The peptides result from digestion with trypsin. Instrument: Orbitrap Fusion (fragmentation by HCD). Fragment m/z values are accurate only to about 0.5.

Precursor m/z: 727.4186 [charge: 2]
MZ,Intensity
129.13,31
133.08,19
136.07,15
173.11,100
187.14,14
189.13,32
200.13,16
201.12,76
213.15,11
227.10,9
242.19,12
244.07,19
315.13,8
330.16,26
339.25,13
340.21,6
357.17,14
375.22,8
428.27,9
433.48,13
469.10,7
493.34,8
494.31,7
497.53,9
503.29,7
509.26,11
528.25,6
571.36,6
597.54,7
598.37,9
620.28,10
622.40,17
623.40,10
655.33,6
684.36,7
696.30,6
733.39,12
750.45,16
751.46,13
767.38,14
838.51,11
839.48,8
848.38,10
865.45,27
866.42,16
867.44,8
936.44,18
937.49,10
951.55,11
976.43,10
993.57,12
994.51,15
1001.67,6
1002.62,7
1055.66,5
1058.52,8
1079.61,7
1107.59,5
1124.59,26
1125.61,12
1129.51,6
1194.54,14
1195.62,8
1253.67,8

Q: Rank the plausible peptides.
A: SIEPLKVALQDAGL [99%]

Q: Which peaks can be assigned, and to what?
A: 173.11 a2; 189.13 y2; 201.12 b2; 242.19 y3-H2O; 330.16 b3; 357.17 y4-H2O; 375.22 y4; 503.29 y5; 684.36 y13^2+; 750.45 b7-NH3; 767.38 b7; 838.51 b8; 951.55 b9; 1079.61 b10; 1107.59 y11-NH3; 1124.59 y11; 1125.61 y11 13C; 1194.54 b11; 1195.62 b11 13C; 1253.67 y12